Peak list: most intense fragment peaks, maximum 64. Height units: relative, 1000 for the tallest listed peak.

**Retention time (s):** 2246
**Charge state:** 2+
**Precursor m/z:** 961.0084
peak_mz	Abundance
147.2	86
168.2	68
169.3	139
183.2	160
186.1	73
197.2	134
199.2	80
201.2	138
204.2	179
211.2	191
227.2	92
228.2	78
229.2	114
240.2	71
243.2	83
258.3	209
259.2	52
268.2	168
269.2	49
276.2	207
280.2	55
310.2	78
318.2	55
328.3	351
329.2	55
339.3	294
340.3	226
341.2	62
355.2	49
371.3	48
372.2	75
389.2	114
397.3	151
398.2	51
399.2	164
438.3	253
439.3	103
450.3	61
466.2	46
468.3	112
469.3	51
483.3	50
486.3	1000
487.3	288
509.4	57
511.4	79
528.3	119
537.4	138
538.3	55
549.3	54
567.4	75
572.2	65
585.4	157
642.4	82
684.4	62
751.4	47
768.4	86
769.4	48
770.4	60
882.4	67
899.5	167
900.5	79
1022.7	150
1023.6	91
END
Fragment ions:
mz,ion
147.2,y1 +K
276.2,y2 +E
389.2,y3 +L
486.3,y4 +P
585.4,y5 +V
684.4,y6 +V
1022.7,y9 +PLQ
229.2,b2 +MP
328.3,b3 +V
399.2,b4 +A
528.3,b5 +E
642.4,b6 +N
770.4,b7 +Q
899.5,b8 +E
258.3,y2-H2O
372.2,y3-NH3
468.3,y4-H2O
211.2,b2-H2O
310.2,b3-H2O
882.4,b8-NH3
201.2,a2
487.3,y4 M+1
900.5,b8 M+1
1023.6,y9 M+1
Assignment: MPVAENQEPLQVVPLEK (prob. 99%)
Formula: C85H141N21O27S
Calculated monoisotopic mass: 1920.0026 Da
Mass error: -0.2 ppm
Matched intensity: 53%
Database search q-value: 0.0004

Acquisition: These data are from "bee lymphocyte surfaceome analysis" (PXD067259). The sample derives from Apis mellifera. Digestion protease: trypsin. For these measurements the instrument was Orbitrap Exploris 240 and fragmentation was done by HCD. Fragment tolerance: 0.5 m/z.